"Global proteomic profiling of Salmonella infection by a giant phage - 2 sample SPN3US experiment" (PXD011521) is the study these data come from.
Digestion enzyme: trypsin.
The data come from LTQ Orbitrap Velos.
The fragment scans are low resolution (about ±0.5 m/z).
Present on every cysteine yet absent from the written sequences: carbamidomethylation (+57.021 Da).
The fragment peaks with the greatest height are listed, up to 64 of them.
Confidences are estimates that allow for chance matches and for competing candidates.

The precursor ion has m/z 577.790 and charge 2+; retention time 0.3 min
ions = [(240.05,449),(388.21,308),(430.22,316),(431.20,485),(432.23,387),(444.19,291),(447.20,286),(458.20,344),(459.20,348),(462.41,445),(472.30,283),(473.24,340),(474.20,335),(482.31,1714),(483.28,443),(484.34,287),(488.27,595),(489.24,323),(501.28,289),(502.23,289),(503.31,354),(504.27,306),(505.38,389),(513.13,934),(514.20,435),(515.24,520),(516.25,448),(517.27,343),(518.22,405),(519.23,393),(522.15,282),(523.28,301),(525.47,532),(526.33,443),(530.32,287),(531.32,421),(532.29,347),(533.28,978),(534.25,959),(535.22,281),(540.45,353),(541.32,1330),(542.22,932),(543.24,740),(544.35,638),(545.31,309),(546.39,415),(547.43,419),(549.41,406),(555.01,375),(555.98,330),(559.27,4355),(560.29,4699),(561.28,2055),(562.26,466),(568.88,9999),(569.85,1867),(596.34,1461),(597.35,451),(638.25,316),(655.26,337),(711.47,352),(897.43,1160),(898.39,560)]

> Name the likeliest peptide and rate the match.
EKGEDNPPLR
How sure: 0.99

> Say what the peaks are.
240.05 is b(2)-H2O, 444.19 is b(4), 482.31 is y(4), 483.28 is y(4) 13C, 513.13 is y(9)^2, 541.32 is b(5)-H2O, 559.27 is b(5), 568.88 is parent-H2O^2, 596.34 is y(5), 597.35 is y(5) 13C, 655.26 is b(6)-H2O, 711.47 is y(6), 897.43 is y(8), 898.39 is y(8) 13C

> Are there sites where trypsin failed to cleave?
Cleavage was missed after K2, for a total of 1.

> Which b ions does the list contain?
b4 and b5.

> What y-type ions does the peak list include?
y4, y5, y6, y8 and y9.

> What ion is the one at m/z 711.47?
m/z 711.47: y(6), the last 6 residues (DNPPLR), charge 1+.